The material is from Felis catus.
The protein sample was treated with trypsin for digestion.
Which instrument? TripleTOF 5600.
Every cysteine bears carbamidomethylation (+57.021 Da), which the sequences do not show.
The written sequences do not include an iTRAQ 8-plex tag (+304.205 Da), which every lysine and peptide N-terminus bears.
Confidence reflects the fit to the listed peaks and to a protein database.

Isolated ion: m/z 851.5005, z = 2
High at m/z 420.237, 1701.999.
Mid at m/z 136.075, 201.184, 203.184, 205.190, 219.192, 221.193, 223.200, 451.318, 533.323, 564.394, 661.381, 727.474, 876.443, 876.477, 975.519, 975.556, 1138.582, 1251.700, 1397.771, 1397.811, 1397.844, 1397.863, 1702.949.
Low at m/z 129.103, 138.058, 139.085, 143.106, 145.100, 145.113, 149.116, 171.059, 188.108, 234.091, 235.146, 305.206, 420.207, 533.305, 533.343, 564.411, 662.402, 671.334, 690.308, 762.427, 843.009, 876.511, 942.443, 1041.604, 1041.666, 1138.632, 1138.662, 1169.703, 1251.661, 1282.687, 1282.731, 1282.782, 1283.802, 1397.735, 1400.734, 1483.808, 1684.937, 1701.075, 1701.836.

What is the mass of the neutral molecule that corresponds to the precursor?
1700.986 Da, the result of (m/z minus 1.00728) times 2.

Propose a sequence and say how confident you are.
DIQTNVYIK [99%]

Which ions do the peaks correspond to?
{"451.318": "y_1", "564.394": "y_2", "727.474": "y_3", "1041.604": "y_6", "1169.703": "y_7", "1282.782": "y_8", "420.237": "b_1", "533.323": "b_2", "661.381": "b_3", "762.427": "b_4", "876.477": "b_5", "975.556": "b_6", "1138.582": "b_7", "1251.700": "b_8", "1701.999": "prec", "136.075": "imm. Y"}

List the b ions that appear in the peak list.
b1, b2, b3, b4, b5, b6, b7 and b8.

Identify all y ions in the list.
y1, y2, y3, y6, y7 and y8.